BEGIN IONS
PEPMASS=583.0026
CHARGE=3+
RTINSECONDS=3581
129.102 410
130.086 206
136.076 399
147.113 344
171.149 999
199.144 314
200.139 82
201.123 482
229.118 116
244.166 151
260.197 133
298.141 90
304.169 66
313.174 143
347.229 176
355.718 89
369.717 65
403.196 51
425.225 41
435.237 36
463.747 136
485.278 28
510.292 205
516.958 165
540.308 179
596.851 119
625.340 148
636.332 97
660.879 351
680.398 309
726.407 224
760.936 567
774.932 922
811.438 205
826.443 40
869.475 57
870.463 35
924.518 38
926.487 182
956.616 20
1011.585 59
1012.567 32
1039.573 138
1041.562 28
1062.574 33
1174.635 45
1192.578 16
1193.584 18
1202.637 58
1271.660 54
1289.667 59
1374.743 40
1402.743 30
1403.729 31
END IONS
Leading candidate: VVPGNRVTIMGIYSIK, probability 99%
Mods: none
Monoisotopic mass: 1745.9862 Da
Error: -0.1 ppm
Bond coverage: 9 of 15
Protein's organism: Mus musculus
Observed mass: 1745.986 Da
Labelled peaks: 129.102 -> y1-H2O | 130.086 -> y1-NH3 | 136.076 -> imm(Y) | 147.113 -> y1 | 171.149 -> a2 | 199.144 -> b2 | 201.123 -> int VT | 260.197 -> y2 | 347.229 -> y3 | 425.225 -> int PGNR | 510.292 -> y4 | 516.958 -> y14+++ | 625.340 -> int PGNRVT | 680.398 -> y6 | 726.407 -> y13++ | 774.932 -> y14++ | 811.438 -> y7 | 924.518 -> y8

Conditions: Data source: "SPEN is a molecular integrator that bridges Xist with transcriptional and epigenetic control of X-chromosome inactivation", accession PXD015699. Taxonomy: Mus musculus. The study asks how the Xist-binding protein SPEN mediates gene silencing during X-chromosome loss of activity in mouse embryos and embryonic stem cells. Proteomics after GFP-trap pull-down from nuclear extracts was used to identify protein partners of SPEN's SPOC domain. Conditions of this sample: material: nuclear extract; extract: GFP-trap immunoprecipitate. Digested with trypsin. Instrument: Q Exactive HF-X; fragmentation: HCD.